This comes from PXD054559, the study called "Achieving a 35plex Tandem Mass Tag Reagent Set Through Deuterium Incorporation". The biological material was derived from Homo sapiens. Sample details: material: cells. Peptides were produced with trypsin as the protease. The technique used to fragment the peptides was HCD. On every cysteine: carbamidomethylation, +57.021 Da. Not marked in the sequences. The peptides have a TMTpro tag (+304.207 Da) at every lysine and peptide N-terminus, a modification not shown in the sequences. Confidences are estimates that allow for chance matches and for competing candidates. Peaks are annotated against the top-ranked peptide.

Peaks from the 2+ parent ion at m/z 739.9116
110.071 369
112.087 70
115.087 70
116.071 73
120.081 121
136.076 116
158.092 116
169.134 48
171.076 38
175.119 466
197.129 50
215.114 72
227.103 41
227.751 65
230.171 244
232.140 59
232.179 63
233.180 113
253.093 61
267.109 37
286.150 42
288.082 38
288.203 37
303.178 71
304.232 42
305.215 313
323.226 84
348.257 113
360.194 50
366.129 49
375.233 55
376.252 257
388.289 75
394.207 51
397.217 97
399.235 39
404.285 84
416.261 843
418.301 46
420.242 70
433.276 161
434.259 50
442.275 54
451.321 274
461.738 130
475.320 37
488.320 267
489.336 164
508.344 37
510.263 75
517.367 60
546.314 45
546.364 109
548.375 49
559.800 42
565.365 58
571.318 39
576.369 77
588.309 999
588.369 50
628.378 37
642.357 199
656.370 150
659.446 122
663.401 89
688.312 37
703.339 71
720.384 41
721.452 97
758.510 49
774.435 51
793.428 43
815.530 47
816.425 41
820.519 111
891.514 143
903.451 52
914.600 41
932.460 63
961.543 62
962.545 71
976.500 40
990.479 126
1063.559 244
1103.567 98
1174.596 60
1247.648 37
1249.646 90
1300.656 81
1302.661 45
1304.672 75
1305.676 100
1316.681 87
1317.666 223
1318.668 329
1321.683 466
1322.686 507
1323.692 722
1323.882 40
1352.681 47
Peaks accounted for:
  112.087 Imm-R-NH3
  158.092 y1-NH3
  175.119 y1
  215.114 y2-NH3
  232.140 y2
  286.150 y3-NH3
  288.082 DGD internal
  303.178 y3
  305.215 whole tag
  348.257 a1
  376.252 b1
  399.235 y4-NH3
  416.261 y4
  489.336 b2
  548.375 a3
  576.369 b3
  588.309 y6
  663.401 b4
  703.339 y7
  816.425 y8
  891.514 b6
  903.451 y9
  990.479 y10
  1063.559 b8
  1103.567 y11
Peptide candidates:
1. ALSSLDGDLAGR 0.99
Monoisotopic mass: 1477.8061 Da; Precursor mass error: +1.7 ppm; Intensity explained: 37%; Bonds covered: 10 of 11; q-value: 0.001; Organism: Homo sapiens; Neutral mass: 1477.809 Da; Order taken from the database: G7-D8